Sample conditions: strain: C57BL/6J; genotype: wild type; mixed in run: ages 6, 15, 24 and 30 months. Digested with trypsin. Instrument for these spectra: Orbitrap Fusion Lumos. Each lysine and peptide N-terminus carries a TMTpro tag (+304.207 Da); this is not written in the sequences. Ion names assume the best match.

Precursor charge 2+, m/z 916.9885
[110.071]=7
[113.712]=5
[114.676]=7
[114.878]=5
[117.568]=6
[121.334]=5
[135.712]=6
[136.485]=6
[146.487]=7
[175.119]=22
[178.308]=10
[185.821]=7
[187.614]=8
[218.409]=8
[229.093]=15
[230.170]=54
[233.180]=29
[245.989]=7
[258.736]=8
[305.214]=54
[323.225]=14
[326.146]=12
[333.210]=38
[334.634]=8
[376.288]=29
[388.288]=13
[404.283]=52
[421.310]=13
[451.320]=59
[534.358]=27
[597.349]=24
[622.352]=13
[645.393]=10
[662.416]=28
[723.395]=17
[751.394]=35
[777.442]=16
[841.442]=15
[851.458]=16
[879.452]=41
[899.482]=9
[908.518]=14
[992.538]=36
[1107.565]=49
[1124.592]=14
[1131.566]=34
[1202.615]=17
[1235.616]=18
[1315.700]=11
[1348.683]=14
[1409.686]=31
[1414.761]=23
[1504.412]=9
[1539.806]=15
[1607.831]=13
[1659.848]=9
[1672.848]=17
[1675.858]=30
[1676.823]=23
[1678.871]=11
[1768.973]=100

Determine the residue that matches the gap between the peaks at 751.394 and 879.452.
The gap equals 128.058 and corresponds to glutamine (Q), which has a residue mass of 128.059.

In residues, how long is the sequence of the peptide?
Peptide length = 9 residues.

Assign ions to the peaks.
m/z 305.214: tag ion
m/z 376.288: a1
m/z 404.283: b1
m/z 451.320: y1
m/z 534.358: y2-CH4SO
m/z 622.352: b2
m/z 662.416: y3-CH4SO
m/z 723.395: a3
m/z 751.394: b3
m/z 777.442: y4-CH4SO
m/z 841.442: y4
m/z 851.458: a4
m/z 879.452: b4
m/z 992.538: b5
m/z 1107.565: b6
m/z 1235.616: b7

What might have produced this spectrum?
VW[+31.9898]EQIDQM[+15.9949]K
Certainty: probable
Other contenders: nothing close

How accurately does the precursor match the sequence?
A theoretical m/z of 916.9890 puts the error at -0.6 ppm.

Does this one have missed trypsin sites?
It has none.

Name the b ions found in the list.
b1, b2, b3, b4, b5, b6 and b7.

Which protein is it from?
Cytoplasmic dynein 1 heavy chain 1 (Dync1h1, Q9JHU4), residues 1337 to 1345.